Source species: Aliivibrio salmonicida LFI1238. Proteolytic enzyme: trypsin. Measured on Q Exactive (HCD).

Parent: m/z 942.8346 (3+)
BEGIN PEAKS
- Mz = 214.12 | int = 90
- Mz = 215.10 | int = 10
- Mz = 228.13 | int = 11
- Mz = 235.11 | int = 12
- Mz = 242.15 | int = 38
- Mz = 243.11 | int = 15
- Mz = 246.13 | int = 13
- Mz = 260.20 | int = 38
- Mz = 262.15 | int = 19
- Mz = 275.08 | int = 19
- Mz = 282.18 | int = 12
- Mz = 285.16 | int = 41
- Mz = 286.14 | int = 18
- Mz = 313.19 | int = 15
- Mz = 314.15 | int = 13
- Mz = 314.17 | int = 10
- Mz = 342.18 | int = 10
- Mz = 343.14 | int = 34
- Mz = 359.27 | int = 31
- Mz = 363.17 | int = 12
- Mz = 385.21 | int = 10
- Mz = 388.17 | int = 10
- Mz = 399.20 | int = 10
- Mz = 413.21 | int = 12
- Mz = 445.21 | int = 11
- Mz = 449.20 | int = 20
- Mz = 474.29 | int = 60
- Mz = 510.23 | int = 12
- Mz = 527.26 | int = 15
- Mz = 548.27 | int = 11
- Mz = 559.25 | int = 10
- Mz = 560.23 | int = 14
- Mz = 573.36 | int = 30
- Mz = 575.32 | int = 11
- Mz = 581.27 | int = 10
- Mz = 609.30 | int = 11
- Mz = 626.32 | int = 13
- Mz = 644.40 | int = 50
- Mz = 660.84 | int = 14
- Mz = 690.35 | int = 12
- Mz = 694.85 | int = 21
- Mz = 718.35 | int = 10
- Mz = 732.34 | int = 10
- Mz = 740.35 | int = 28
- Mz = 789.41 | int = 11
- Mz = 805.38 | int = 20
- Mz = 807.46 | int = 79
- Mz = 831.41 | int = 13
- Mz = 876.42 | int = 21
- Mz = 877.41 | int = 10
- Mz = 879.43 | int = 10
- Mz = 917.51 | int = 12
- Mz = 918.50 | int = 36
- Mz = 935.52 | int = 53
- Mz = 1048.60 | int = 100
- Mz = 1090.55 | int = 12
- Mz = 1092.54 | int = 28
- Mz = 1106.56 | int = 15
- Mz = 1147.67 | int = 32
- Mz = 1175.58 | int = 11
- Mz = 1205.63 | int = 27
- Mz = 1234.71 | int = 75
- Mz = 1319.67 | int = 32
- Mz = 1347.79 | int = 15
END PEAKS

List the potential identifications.
* NVANQVIHTDLNC(+57.02)LSVLQYAVDVLK: secure, 99%

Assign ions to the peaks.
b2 = 214.12 | internal VD = 215.10 | internal QV = 228.13 | internal YA = 235.11 | internal LQ = 242.15 | internal NQ = 243.11 | y2 = 260.20 | internal NC(+57.02) = 275.08 | b3 = 285.16 | internal AVD = 286.14 | internal ANQ = 314.15 | internal VDV = 314.17 | internal NQV = 342.18 | y3 = 359.27 | internal QYA = 363.17 | internal AVDV = 385.21 | internal LNC(+57.02) = 388.17 | b4 = 399.20 | internal VANQ = 413.21 | internal YAVD = 449.20 | y4 = 474.29 | b5-NH3 = 510.23 | b5 = 527.26 | y5 = 573.36 | b6-NH3 = 609.30 | b6 = 626.32 | y6 = 644.40 | b13^2 = 740.35 | y7 = 807.46 | b15-H2O^2 = 831.41 | y8-H2O = 917.51 | y8-NH3 = 918.50 | y8 = 935.52 | y9 = 1048.60 | b10 = 1092.54 | y10 = 1147.67 | b11 = 1205.63 | y11 = 1234.71 | b12 = 1319.67 | y12 = 1347.79